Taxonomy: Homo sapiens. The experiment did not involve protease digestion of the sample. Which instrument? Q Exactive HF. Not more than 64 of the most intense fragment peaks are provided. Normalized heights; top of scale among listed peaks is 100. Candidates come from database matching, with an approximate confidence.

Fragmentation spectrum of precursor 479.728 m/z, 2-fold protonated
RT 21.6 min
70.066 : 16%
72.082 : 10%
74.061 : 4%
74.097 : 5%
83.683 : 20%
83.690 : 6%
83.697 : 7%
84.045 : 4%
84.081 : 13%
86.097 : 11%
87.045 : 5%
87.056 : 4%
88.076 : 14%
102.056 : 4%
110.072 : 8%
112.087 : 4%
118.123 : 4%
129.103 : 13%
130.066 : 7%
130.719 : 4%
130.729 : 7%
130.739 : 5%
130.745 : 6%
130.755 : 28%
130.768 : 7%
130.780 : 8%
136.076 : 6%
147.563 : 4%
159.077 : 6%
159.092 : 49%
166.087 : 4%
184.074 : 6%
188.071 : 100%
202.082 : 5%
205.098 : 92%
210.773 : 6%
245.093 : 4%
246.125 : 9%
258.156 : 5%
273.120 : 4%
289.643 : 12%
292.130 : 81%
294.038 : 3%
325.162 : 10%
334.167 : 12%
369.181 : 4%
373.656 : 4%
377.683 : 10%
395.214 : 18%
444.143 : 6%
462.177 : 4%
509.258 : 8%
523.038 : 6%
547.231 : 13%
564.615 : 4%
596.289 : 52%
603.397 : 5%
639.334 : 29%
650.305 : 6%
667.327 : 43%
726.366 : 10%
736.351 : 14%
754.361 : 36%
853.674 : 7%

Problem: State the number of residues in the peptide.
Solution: 8 residues long.

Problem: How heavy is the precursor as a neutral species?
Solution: Taking the proton mass 1.00728 off the m/z and then multiplying by 2 gives 957.441 Da.

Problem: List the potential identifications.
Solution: {"RTHNSASW": "99%"}

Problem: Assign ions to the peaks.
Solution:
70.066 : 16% [unassigned]
72.082 : 10% [unassigned]
74.061 : 4% [Imm-T]
74.097 : 5% [unassigned]
83.683 : 20% [unassigned]
83.690 : 6% [unassigned]
83.697 : 7% [unassigned]
84.045 : 4% [unassigned]
84.081 : 13% [unassigned]
86.097 : 11% [unassigned]
87.045 : 5% [unassigned]
87.056 : 4% [Imm-N]
88.076 : 14% [unassigned]
102.056 : 4% [unassigned]
110.072 : 8% [Imm-H]
112.087 : 4% [Imm-R-NH3]
118.123 : 4% [unassigned]
129.103 : 13% [unassigned]
130.066 : 7% [unassigned]
130.719 : 4% [unassigned]
130.729 : 7% [unassigned]
130.739 : 5% [unassigned]
130.745 : 6% [unassigned]
130.755 : 28% [unassigned]
130.768 : 7% [unassigned]
130.780 : 8% [unassigned]
136.076 : 6% [unassigned]
147.563 : 4% [unassigned]
159.077 : 6% [internal SA]
159.092 : 49% [Imm-W]
166.087 : 4% [unassigned]
184.074 : 6% [internal NS-H2O]
188.071 : 100% [unassigned]
202.082 : 5% [internal NS]
205.098 : 92% [y1]
210.773 : 6% [unassigned]
245.093 : 4% [unassigned]
246.125 : 9% [b4-H2O^2+]
258.156 : 5% [b2]
273.120 : 4% [internal NSA]
289.643 : 12% [b5-H2O^2+]
292.130 : 81% [y2]
294.038 : 3% [unassigned]
325.162 : 10% [b6-H2O^2+]
334.167 : 12% [b6^2+]
369.181 : 4% [unassigned]
373.656 : 4% [unassigned]
377.683 : 10% [b7^2+]
395.214 : 18% [b3]
444.143 : 6% [unassigned]
462.177 : 4% [unassigned]
509.258 : 8% [b4]
523.038 : 6% [unassigned]
547.231 : 13% [unassigned]
564.615 : 4% [unassigned]
596.289 : 52% [b5]
603.397 : 5% [unassigned]
639.334 : 29% [a6]
650.305 : 6% [b6-NH3]
667.327 : 43% [b6]
726.366 : 10% [a7]
736.351 : 14% [b7-H2O]
754.361 : 36% [b7]
853.674 : 7% [unassigned]

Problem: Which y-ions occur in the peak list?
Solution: y1 and y2.

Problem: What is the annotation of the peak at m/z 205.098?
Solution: The peak at m/z 205.098 is y1: the last residue (W), charge 1+.